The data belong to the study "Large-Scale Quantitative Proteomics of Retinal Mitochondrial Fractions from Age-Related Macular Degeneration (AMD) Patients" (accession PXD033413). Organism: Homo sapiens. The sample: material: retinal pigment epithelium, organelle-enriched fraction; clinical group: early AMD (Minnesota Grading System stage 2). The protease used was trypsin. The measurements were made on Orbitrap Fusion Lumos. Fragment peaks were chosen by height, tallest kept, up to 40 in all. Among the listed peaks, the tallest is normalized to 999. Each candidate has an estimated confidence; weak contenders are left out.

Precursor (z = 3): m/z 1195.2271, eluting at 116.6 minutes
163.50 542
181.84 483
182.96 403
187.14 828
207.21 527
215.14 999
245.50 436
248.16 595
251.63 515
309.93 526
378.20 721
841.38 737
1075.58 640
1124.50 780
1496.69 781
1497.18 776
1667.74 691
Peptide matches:
#1 TLYLTYC[Carbamidomethyl]ANHPSAVNVLTEHSEELGEFMETK | tentative
Assignments: [(187.14, "a2"), (215.14, "b2"), (248.16, "y2"), (378.20, "b3"), (841.38, "y7"), (1496.69, "y26++")]